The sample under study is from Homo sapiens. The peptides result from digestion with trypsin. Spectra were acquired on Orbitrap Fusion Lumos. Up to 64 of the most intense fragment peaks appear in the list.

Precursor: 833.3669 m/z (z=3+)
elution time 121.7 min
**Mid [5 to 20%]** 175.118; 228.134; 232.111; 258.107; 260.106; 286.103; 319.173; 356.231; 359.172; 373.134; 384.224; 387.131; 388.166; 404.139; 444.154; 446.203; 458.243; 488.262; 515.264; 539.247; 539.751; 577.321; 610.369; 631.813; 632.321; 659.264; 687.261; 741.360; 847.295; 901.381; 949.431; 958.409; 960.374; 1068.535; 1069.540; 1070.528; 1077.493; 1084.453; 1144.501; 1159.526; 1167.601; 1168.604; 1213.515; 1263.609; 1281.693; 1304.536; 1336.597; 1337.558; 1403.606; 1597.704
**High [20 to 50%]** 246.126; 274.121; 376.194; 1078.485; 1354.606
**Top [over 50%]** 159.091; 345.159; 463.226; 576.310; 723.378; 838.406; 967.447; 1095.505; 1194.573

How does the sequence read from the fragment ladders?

Charge 3+ and m/z 833.3669 put the neutral mass of the precursor at 2497.079 Da.

For the y series, read from the C-terminus and start from water plus a proton (19.018):
y1 175.118: +156.100 = R
y3 319.173: +144.055 = a gap that fits G + S (order open)
y4 376.194: +57.021 = G
y5 463.226: +87.032 = S
y6 576.310: +113.084 = L/I
y7 723.378: +147.068 = F
y8 838.406: +115.028 = D
y9 967.447: +129.041 = E
y10 1095.505: +128.058 = Q
y11 1194.573: +99.068 = V
y12 1354.606: +160.033 = C(+57.02)
y14 1597.704: +243.098 = a gap that fits D + Q, or E + N, or G + W (order open)
Step from the last y ion to MH+: 900.38 = residues left unassigned

b ions, from the N-terminus, starting at a proton (1.007):
b2 274.121: +273.114 = a gap that fits C(+57.02) + L/I, or S + W (order open)
b3 345.159: +71.038 = A
b4 458.243: +113.084 = L/I
b5 515.264: +57.021 = G
b7 741.360: +226.096 = a gap that fits E + P (order open)
b9 958.409: +217.049 = a gap that fits C(+57.02) + G (order open)
b10 1144.501: +186.092 = W

b 741.360 plus y 1597.704 differs from the neutral mass plus two protons by 160.03 = C(+57.02)
b 958.409 plus y 1597.704 differs from the neutral mass plus two protons by 57.02 = G

Result: [273.114 Da]ALG[226.096 Da]C(+57.02)GWC(+57.02)VQEDFLSG[144.055 Da]R, incomplete where a mass is shown. Any L could be I.

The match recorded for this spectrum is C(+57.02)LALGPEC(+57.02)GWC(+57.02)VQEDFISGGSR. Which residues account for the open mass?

273.114: C(+57.02)L, 273.115 by calculation
226.096: PE, 226.095 by calculation
144.055: GS, 144.053 by calculation
Whole peptide: calculated 2497.082 Da, measured 2497.079.

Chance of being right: 99%
Interpreted peaks: y5 = 463.226, y10 = 1095.505, y9 = 967.447, b3 = 345.159, y8 = 838.406, y7 = 723.378, y11 = 1194.573, y6 = 576.310, Imm-W = 159.091, y12 = 1354.606, a2 = 246.126, b2 = 274.121, y4 = 376.194, y10-NH3 = 1078.485, b9 = 958.409, internal C(+57.02)V-CO = 232.111, b4 = 458.243, b10 = 1144.501, y1 = 175.118, b5 = 515.264, internal C(+57.02)V = 260.106, internal C(+57.02)GW = 404.139, internal QE = 258.107, internal GPEC(+57.02) = 444.154, y5-NH3 = 446.203, internal C(+57.02)VQ = 388.166, internal QED = 373.134, y14 = 1597.704, y4-NH3 = 359.172, y10-H2O(2+) isotope = 539.751, b7 = 741.360, y3 = 319.173, y10-H2O(2+) = 539.247, y12-H2O = 1336.597, internal PEC(+57.02) = 387.131, y9-H2O = 949.431, internal VQ = 228.134